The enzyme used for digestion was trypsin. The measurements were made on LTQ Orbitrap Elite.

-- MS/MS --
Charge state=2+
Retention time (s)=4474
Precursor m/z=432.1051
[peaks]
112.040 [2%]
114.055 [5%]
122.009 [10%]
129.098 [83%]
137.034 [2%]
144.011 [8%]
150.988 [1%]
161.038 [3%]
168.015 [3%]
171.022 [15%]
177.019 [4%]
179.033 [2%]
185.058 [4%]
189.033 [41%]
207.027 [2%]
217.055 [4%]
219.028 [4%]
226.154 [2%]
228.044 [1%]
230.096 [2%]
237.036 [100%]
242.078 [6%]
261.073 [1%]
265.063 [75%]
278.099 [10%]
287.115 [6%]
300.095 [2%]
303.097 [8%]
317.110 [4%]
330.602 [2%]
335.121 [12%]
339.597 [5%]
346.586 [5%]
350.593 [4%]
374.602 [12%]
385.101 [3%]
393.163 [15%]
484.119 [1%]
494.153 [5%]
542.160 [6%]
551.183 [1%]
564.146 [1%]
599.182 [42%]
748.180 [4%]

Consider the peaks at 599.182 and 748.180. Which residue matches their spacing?
The gap is 148.998, which matches cysteine (C) with methylthio (MMTS) blocking, residue mass 148.997.

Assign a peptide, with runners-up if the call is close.
DC(mmts)GC(mmts)KPC(mmts)
ID confidence: 99%

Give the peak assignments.
m/z 237.04: a2
m/z 599.18: y5
m/z 393.16: y3
m/z 335.12: internal GC(mmts)K
m/z 278.10: internal C(mmts)K
m/z 542.16: y4
m/z 339.60: b6-18^2
m/z 748.18: y6
m/z 168.02: y1
m/z 226.15: internal KP
m/z 207.03: internal C(mmts)G
m/z 300.10: y5^2
m/z 484.12: internal C(mmts)GC(mmts)K

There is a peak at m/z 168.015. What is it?
m/z 168.015 corresponds to y1, i.e. the last residue (C), charge 1+.